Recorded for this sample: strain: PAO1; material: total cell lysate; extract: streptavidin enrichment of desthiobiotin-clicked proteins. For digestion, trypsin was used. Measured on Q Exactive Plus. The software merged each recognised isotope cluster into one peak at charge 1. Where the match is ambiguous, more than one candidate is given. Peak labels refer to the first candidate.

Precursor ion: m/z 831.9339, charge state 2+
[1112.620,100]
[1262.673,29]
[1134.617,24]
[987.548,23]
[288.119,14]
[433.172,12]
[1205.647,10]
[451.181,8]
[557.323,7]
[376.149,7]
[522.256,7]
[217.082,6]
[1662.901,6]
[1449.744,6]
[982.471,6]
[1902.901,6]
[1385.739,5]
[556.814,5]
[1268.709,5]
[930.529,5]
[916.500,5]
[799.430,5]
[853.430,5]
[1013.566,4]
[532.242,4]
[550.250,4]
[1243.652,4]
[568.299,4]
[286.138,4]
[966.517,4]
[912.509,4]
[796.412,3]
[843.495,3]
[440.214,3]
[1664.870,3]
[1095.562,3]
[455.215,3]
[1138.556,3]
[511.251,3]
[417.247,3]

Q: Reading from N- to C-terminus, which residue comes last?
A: R = arginine.

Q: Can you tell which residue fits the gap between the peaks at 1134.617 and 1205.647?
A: The two peaks differ by 71.030; this matches alanine (A), residue mass 71.037.

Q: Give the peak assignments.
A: 1262.673 (y12), 1134.617 (y10), 987.548 (y9), 288.119 (b3), 1205.647 (y11), 217.082 (b2), 930.529 (y8), 912.509 (y8-H2O), 843.495 (y7), 440.214 (b5-H2O), 511.251 (b6-H2O), 417.247 (y3)

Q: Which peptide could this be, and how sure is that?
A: SEALGAFGSAELILER, high, 90%

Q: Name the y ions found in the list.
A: y3, y7, y8, y9, y10, y11 and y12.

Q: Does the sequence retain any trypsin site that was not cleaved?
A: No, none.

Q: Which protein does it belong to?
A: Biotin carboxylase (GNQ48_10145, A0A509JP36), residues 188 to 203 (not unique: other genes encoding it, 1).

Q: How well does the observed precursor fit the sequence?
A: m/z calculated: 831.9385. Resulting error: -5.5 ppm.